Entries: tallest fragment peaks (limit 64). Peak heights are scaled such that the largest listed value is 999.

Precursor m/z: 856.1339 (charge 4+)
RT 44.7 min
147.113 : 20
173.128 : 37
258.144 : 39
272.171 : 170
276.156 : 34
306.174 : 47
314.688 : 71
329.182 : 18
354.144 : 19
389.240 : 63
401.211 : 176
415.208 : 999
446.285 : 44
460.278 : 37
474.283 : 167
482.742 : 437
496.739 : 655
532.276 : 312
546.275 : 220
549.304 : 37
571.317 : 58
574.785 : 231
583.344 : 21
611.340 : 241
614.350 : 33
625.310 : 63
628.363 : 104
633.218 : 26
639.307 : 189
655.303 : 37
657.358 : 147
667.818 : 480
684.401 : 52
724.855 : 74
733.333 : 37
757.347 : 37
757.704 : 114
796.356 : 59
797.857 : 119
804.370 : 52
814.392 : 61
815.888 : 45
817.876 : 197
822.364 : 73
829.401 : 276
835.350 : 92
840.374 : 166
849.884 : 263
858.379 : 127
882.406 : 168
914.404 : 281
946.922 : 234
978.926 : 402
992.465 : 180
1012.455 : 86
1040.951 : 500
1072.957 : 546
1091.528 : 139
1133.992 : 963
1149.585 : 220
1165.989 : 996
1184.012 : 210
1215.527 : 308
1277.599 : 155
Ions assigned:
* 147.113 = y1+ +K
* 276.156 = y2+ +E
* 389.240 = y3+ +L
* 460.278 = y4+ +A
* 849.884 = y15++
* 914.404 = y16++ +E
* 978.926 = y17++ +E
* 1072.957 = y19++ +GM
* 1165.989 = y21++ +GE
* 1215.527 = y22++ +V
* 474.283 = b4+
* 611.340 = b5+ +H
* 306.174 = b5++
* 829.401 = b6+ +W(diox)
* 415.208 = b6++
* 992.465 = b7+ +Y
* 496.739 = b7++
* 1091.528 = b8+ +V
* 546.275 = b8++
* 574.785 = b9++ +G
* 1277.599 = b10+ +E
* 639.307 = b10++
* 667.818 = b11++ +G
* 733.333 = b12++ +M
* 797.857 = b13++ +E
* 258.144 = y2-H2O+
* 614.350 = y6-CH4SO+
* 882.406 = y16-CH4SO++
* 946.922 = y17-CH4SO++
* 1133.992 = y21-CH4SO++
* 446.285 = a4+
* 583.344 = a5+
Proposed peptide: RAFVHW(diox)YVGEGMEEGEFSEAREDM(ox)AALEK 90%
Modifications: dioxidation on W6 and oxidation on M24 | Precursor mass error: +1.1 ppm | Share of listed intensity explained: 69% | Backbone bonds with an ion: 15 of 28 | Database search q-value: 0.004 | Precursor neutral mass: 3420.506 Da | Order not shown by the fragments: R1-V4, G15-A25

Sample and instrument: The sample material stems from Bos taurus. Conditions of this sample: material: purified brain tubulin; treatment: none (purified tubulin). Proteolytic enzyme: trypsin. The instrument in this experiment was Q Exactive HF.